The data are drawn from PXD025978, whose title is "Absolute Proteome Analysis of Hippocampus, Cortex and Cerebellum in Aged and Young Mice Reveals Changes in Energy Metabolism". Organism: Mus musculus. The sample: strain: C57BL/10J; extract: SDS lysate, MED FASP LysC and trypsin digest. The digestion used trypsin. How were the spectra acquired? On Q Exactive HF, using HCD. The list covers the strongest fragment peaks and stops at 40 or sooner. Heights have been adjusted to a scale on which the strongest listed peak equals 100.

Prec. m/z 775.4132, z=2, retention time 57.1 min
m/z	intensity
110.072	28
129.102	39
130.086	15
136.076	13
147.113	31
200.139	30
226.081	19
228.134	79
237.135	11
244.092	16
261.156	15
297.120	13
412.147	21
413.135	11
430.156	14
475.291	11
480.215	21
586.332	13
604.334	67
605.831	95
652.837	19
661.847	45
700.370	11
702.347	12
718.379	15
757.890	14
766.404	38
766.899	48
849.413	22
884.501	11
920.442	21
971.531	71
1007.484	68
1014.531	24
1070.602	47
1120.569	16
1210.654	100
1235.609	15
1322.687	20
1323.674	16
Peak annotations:
| m/z | ion |
|---|---|
| 110.072 | imm. H |
| 129.102 | y(1)-18 |
| 130.086 | y(1)-17 |
| 136.076 | imm. Y |
| 147.113 | y(1) |
| 200.139 | a(2) |
| 228.134 | b(2) |
| 237.135 | internal HV |
| 480.215 | b(4) |
| 604.334 | y(10)^2 |
| 652.837 | y(11)-18^2 |
| 661.847 | y(11)^2 |
| 766.404 | precursor-18^2 |
| 766.899 | precursor-17^2 |
| 884.501 | y(7) |
| 971.531 | y(8) |
| 1070.602 | y(9) |
| 1322.687 | y(11) |
Peptide: NLN[Deamidated]HVSYGRLTFK
ID confidence: very strong
Other candidates: -
Molecular formula: C70H108N20O20
Calculated monoisotopic mass: 1548.8049 Da
Precursor error: +4.5 ppm
Intensity explained: 53%
Cleavages seen: 6 of 12
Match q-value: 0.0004
Species: Mus musculus
Observed mass: 1548.812 Da